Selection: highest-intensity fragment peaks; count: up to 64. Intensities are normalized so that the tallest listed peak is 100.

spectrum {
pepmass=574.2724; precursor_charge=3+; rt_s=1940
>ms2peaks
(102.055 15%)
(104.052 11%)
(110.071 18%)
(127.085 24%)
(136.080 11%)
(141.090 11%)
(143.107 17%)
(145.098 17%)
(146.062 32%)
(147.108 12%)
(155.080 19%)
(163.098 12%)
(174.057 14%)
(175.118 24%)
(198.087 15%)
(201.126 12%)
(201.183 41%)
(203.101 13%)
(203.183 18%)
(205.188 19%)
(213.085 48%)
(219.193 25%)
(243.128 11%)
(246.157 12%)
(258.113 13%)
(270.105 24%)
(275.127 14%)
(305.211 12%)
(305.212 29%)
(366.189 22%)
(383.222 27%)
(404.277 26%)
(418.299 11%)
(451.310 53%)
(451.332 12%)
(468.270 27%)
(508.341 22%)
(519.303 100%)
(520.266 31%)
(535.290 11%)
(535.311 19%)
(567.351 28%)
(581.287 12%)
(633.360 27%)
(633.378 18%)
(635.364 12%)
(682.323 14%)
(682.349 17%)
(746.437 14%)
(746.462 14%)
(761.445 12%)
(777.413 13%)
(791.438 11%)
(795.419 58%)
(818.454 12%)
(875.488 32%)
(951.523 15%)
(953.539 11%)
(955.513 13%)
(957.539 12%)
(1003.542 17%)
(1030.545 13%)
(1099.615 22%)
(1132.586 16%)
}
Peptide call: [Acetyl]-MNTEAEQELLHHAR
ID confidence: very high, 99%
Modified residues: acetylation on the N-terminus
Chemical formula: C71H113N23O25S
Calculated mass: 1719.7999 Da
Matched intensity: 24%
Organism: Felis catus
Neutral mass: 1719.795 Da
Stretches of unproven order: N2-A5
Fragment annotation: 102.055 -> Imm-E | 104.052 -> Imm-M | 110.071 -> Imm-H | 146.062 -> a1+ | 174.057 -> b1+ | 175.118 -> y1+ | 246.157 -> y2+ | 366.189 -> y3-NH3+ | 383.222 -> y3+ | 520.266 -> y4+ | 633.360 -> y5+ | 746.437 -> y6+ | 875.488 -> y7+ | 1003.542 -> y8+ | 1132.586 -> y9+

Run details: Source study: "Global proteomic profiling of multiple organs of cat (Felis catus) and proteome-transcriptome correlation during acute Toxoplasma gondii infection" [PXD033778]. The biological source of the sample is Felis catus. The sample: time: 7 days post-infection. The peptides result from digestion with trypsin. Run on TripleTOF 5600.